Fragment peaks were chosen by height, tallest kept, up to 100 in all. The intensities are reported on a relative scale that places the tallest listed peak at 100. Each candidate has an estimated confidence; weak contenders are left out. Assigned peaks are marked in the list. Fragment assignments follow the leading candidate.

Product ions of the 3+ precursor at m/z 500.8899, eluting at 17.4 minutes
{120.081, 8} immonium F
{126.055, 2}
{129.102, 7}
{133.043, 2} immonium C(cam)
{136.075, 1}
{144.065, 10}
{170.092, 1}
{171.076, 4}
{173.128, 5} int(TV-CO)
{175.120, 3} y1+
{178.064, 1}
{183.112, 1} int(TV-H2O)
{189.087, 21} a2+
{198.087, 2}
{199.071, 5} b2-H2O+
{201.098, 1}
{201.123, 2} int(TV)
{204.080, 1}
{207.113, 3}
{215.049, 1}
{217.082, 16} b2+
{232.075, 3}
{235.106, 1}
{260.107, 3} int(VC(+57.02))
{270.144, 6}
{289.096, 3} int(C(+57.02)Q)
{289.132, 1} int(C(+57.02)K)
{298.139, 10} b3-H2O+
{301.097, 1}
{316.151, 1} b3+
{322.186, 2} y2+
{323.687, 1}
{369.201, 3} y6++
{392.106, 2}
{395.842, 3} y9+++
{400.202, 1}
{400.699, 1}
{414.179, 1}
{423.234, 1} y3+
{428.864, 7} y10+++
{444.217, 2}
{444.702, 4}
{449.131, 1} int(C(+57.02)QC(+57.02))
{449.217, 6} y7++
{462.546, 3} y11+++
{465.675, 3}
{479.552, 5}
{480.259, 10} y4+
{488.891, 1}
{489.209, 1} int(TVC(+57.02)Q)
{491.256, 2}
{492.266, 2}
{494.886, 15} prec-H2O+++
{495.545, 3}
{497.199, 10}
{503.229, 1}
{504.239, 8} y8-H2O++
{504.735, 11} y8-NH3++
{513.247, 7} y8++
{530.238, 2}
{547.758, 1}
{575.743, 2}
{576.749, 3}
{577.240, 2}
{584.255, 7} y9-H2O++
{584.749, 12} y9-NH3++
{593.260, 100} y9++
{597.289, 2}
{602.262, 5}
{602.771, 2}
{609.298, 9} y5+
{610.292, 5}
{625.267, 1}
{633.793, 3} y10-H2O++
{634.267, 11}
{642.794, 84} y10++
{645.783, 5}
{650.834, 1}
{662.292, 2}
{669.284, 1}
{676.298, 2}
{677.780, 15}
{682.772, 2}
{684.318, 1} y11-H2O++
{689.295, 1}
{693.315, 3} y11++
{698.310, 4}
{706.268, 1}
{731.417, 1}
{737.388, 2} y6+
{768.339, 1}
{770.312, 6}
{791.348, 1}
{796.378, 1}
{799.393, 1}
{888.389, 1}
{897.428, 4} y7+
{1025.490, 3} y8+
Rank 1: DTVC(+57.02)QC(+57.02)KEGTFR
Confidence: very strong, 99%
PTMs: carbamidomethylation on C4 and carbamidomethylation on C6
Precursor error: -1.2 ppm
Precursor neutral mass: 1499.648 Da

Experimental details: Sample details: run type: standard. Which fragmentation method? HCD. The peptides are synthetic standards.